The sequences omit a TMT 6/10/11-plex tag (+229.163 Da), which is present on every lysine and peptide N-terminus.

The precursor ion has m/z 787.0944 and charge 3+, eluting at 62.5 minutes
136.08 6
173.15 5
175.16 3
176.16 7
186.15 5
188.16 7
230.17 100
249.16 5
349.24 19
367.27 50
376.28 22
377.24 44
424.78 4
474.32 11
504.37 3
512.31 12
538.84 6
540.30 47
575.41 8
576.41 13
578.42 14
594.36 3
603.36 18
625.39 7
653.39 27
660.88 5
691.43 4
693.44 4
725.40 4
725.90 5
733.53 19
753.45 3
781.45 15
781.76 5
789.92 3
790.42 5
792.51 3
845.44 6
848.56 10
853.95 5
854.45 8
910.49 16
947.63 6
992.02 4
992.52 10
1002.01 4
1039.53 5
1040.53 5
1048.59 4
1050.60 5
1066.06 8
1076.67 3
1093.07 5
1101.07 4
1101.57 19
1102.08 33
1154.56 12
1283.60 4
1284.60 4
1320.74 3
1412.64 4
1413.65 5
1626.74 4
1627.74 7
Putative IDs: {"FYIQEEDEEVDKK": 0.99}
Mods: only the fixed ones
Chemical formula: C98[13C]12H170N19[15N]3O34
Monoisotopic mass: 2358.2563 Da
Share of listed intensity explained: 76%
Bond coverage: 12 of 12
Annotation: 376.28 y1+, 733.53 y2+, 367.27 y2++, 848.56 y3+, 424.78 y3++, 947.63 y4+, 474.32 y4++, 1076.67 y5+, 538.84 y5++, 603.36 y6++, 1320.74 y7+, 660.88 y7++, 725.40 y8++, 789.92 y9++, 853.95 y10++, 992.02 y12++, 377.24 b1+, 540.30 b2+, 653.39 b3+, 781.45 b4+, 910.49 b5+, 1039.53 b6+, 1154.56 b7+, 1283.60 b8+, 1412.64 b9+, 1626.74 b11+, 594.36 y6-H2O++, 845.44 y10-NH3++, 349.24 a1+, 512.31 a2+, 625.39 a3+, 753.45 a4+, 136.08 immonium Y, 230.17 tag ion, 725.90 y8++ iso1, 790.42 y9++ iso1, 854.45 y10++ iso1, 992.52 y12++ iso1, 1040.53 b6+ iso1, 1284.60 b8+ iso1, 1413.65 b9+ iso1

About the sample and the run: Sampled organism(s): Drosophila melanogaster. Protein digestion was performed with trypsin. MS2 spectra: HCD, acquired on Orbitrap Fusion.